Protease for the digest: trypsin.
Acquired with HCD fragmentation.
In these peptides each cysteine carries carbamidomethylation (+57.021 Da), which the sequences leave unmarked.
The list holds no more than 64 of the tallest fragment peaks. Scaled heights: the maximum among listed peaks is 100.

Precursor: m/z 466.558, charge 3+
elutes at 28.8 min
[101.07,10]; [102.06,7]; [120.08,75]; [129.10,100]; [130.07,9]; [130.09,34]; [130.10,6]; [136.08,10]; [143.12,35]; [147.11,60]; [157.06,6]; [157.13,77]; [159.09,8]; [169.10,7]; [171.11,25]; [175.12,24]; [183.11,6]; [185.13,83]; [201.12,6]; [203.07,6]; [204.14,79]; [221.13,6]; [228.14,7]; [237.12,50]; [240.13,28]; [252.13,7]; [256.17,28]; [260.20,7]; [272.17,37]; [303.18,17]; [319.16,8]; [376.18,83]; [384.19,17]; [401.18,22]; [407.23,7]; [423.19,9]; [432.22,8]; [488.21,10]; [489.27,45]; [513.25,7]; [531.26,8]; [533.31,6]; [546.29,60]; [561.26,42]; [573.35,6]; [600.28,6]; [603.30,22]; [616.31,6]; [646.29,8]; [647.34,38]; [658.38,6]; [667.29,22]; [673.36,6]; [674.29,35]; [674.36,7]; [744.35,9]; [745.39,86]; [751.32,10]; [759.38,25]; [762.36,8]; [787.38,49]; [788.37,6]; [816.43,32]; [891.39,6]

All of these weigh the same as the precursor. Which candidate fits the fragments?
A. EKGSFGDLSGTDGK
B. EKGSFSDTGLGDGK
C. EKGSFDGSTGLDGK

B, sequence EKGSFSDTGLGDGK.

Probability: 99%
Peaks accounted for: 102.06 a1, 120.08 immonium F, 129.10 y1-H2O, 130.09 y1-NH3, 147.11 y1, 204.14 y2, 228.14 GLG internal, 240.13 b2-H2O, 319.16 y3, 376.18 y4, 384.19 b4-H2O, 489.27 y5, 531.26 b5-H2O, 546.29 y6, 647.34 y7, 744.35 y8-H2O, 751.32 b7, 762.36 y8, 891.39 b9-H2O